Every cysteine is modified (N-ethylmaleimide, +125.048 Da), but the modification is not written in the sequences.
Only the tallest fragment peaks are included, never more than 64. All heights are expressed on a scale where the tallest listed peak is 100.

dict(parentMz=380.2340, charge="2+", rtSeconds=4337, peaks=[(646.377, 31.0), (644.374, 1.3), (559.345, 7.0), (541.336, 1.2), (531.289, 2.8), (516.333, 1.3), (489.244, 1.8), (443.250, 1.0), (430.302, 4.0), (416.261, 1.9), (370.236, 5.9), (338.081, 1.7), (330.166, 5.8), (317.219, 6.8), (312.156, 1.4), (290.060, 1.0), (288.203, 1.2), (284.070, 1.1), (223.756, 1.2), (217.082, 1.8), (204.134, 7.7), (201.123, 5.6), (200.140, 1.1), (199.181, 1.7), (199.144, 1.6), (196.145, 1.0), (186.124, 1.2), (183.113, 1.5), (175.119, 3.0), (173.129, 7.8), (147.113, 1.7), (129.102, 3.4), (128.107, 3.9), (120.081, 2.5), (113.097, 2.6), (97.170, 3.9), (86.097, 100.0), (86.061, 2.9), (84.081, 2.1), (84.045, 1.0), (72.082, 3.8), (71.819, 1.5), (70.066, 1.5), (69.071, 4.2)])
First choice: ISELLGK [confident]
PTMs: none
Molecular formula: C34H62N8O11
Theoretical neutral mass: 758.4538 Da
Precursor error: -0.5 ppm
Bonds covered: 6 of 6
Protein: Leucine-rich PPR motif-containing protein, mitochondrial (bsf, Q9VJ86)
Protein positions: 627-633
Protein's organism: Drosophila melanogaster
Stretches of unproven order: none
Fragment ions: E-H2O immonium 84.045, K-NH3 immonium 84.081, L/I immonium 86.097, y1-H2O 129.102, y1 147.113, a2 173.129, b2-H2O 183.113, y2-H2O 186.124, b2 201.123, y2 204.134, internal SE 217.082, b3-H2O 312.156, y3 317.219, b3 330.166, y4 430.302, b4 443.250, y5-H2O 541.336, y5 559.345, y6 646.377

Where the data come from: The sample under study is from Drosophila melanogaster. Experimental condition: strain: S2R+; material: cells; genotype: control knockdown (lacZ dsRNA). The digesting enzyme was trypsin. Acquired on Q Exactive Plus with HCD.